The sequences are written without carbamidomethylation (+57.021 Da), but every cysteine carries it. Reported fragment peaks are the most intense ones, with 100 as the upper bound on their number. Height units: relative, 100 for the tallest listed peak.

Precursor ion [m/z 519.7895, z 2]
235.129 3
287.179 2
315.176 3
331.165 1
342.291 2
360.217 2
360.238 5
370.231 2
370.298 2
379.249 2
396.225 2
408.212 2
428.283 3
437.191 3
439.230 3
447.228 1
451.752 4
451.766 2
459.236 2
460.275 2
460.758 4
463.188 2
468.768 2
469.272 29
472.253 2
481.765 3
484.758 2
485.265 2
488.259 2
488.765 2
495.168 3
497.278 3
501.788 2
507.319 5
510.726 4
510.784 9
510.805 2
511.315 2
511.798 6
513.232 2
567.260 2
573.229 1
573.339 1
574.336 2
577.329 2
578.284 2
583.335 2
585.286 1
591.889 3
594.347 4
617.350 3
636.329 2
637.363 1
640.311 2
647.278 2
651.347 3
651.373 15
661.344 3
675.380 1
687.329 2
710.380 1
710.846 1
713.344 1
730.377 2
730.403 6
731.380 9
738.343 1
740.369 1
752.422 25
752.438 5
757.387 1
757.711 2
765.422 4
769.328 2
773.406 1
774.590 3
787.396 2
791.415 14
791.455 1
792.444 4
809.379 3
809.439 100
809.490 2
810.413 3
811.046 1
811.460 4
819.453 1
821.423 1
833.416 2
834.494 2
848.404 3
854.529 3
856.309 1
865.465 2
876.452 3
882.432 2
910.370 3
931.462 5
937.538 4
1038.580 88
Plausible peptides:
1. TKGTGSFGKR	99%
Mods: none; Intensity explained: 61%; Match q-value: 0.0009
Identified fragments:
360.238 y3
507.319 y4
594.347 y5
651.373 y6
752.422 y7
809.439 y8
937.538 y9
469.272 y9^2
287.179 b3
577.329 y5-NH3
791.415 y8-H2O
396.225 y8-H2O^2
460.758 y9-NH3^2
661.344 b7-H2O
510.784 p-H2O^2
1038.580 p

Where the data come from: Biological source: Arabidopsis thaliana. The study seeks proteins that interact with the kinase BSK1 in Arabidopsis. Experimental condition: material: seedlings; time: 10 days; extract: anti-GFP immunoprecipitation. The digesting enzyme was trypsin. Data were collected with CID fragmentation on timsTOF Pro.